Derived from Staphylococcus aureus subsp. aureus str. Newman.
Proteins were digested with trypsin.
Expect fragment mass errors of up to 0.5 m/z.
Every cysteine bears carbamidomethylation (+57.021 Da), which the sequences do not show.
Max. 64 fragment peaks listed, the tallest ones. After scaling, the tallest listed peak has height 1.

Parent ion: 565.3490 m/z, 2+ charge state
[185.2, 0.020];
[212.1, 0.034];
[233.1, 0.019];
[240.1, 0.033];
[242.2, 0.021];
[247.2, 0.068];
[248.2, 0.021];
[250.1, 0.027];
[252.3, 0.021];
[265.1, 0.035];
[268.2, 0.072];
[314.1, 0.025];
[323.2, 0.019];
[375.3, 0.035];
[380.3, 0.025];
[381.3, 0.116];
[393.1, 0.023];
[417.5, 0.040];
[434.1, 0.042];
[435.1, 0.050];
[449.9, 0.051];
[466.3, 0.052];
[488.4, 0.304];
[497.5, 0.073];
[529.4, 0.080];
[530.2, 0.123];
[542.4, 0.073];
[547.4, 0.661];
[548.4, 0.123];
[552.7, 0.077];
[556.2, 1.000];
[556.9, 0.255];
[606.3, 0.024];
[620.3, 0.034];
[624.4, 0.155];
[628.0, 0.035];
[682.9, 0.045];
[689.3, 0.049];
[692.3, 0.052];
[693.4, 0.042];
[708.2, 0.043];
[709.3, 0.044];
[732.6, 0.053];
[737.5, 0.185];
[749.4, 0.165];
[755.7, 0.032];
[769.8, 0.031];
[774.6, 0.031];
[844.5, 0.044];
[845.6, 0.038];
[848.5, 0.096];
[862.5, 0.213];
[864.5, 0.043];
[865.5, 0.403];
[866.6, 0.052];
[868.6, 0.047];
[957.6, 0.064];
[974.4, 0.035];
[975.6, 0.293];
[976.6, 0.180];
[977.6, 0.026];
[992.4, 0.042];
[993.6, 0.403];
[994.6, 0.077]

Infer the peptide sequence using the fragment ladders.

Precursor m/z 565.3490 at 2+ works out to 1128.683 Da neutral mass.

From the C-terminus, the y series, with water plus one proton (19.018) as its origin:
y(n) 268.2: +249.2 = residues left unassigned
y(n) 381.3: +113.1 = L/I
y(n) 624.4: +243.1 = a gap that fits D + K/Q, or E + N, or G + W, or R + S (order open)
y(n) 737.5: +113.1 = L/I
y(n) 865.5: +128.0 = K/Q
y(n) 993.6: +128.1 = K/Q
From the last y ion to the intact peptide (MH+): 136.1 = residues left unassigned

With a proton (1.007) as the starting point, the b ladder from the N-terminus reads:
b2 265.1: +264.1 = a gap that fits T + Y (order open)
b3 393.1: +128.0 = K/Q
b5 620.3: +227.2 = a gap that fits A + R, or K/Q + V, or L/I + N (order open)
b6 749.4: +129.1 = E
b7 862.5: +113.1 = L/I
b8 975.6: +113.1 = L/I
Taking water and the last b ion from MH+ leaves 136.1 = residues left unassigned

Joining the ladders at b 620.3 and y 624.4: 114.0 = N

These steps get as far as [136.1 Da](K/Q)(K/Q)LNELL[136.1 Da], leaving the gaps open. L stands for leucine or isoleucine, which have the same mass.

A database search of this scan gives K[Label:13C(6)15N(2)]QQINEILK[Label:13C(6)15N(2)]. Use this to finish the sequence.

136.1: K[Label:13C(6)15N(2)], 136.109 by calculation
136.1: K[Label:13C(6)15N(2)], 136.109 by calculation
The peptide's calculated mass is 1128.684 Da.

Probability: 0.99
Peaks accounted for:
  268.2 y2
  381.3 y3
  624.4 y5
  737.5 y6
  865.5 y7
  993.6 y8
  265.1 b2
  393.1 b3
  620.3 b5
  749.4 b6
  862.5 b7
  975.6 b8
  606.3 y5-18
  848.5 y7-17
  247.2 b2-18
  844.5 b7-18
  957.6 b8-18
  488.4 b8^2 or y8-18^2
  556.2 prec-18^2
  866.6 y7+i
  994.6 y8+i